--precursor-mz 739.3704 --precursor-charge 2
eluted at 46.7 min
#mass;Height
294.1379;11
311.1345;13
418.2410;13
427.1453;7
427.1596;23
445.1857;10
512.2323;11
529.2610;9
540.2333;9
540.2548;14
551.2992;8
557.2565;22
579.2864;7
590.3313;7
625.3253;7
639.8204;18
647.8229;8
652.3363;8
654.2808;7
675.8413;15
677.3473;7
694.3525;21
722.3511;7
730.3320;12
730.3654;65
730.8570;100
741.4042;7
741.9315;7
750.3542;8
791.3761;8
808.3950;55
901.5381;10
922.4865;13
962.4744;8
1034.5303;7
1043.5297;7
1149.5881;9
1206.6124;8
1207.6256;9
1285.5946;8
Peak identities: 311.1345 b3-H2O, 418.2410 y3, 427.1453 b4-NH3, 529.2610 a5, 540.2333 b5-NH3, 557.2565 b5, 639.8204 y10²⁺, 652.3363 b6-H2O, 694.3525 y5, 730.3654 precursor-H2O²⁺, 730.8570 precursor-NH3²⁺, 791.3761 y6-NH3, 808.3950 y6, 1149.5881 y9, 1285.5946 b11-H2O
Call: QAEDLLNEFKDR [99%]
Modified residues: none; Chemical formula: C63H100N18O23; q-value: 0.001; Precursor neutral mass: 1476.726 Da; Residues whose order the peaks leave open: Q1-A2, D4-L5, E8-F9, K10-R12

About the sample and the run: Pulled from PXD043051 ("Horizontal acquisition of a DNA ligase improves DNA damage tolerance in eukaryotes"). Material from Adineta vaga was analysed. Recorded for this sample: material: whole animal soluble protein extract. Digested with trypsin. Instrument of acquisition: timsTOF Pro.